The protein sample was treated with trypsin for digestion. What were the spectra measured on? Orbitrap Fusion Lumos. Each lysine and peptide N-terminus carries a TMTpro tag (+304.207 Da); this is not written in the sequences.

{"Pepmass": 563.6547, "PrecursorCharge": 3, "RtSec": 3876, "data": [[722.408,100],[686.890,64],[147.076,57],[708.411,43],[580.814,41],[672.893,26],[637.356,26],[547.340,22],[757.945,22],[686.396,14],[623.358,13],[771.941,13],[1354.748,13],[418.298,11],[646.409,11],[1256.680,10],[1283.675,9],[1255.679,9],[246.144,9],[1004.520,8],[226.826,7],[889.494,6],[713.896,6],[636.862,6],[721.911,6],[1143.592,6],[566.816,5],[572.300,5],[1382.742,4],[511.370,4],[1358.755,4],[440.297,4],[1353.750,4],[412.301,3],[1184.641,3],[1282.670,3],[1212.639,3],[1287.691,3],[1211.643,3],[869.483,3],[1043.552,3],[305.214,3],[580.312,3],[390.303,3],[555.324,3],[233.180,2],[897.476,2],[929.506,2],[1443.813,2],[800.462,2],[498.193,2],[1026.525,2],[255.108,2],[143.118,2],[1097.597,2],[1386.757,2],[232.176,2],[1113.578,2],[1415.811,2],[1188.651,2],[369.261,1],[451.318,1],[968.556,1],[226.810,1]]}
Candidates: {"LEVNEDRIVAVQ": "99%"}
Modified residues: only the fixed ones
Calculated mass: 1687.9429 Da
Mass error: -0.4 ppm
Measured neutral mass: 1687.942 Da
Annotation: 147.076 is y1+ +Q; 246.144 is y2+ +V; 800.462 is y7+; 929.506 is y8+ +E; 1043.552 is y9+ +N; 418.298 is b1+ +L; 547.340 is b2+ +E; 646.409 is b3+ +V; 889.494 is b5+ +NE; 1004.520 is b6+ +D; 580.814 is b7++ +R; 637.356 is b8++ +I; 686.890 is b9++ +V; 1443.813 is b10+ +A; 722.408 is b10++; 771.941 is b11++ +V; 1026.525 is y9-NH3+; 1143.592 is b7-NH3+; 572.300 is b7-NH3++; 1256.680 is b8-NH3+; 713.896 is b10-NH3++; 390.303 is a1+; 1415.811 is a10+; 369.261 is internal RIV; 440.297 is internal RIVA; 305.214 is tag ion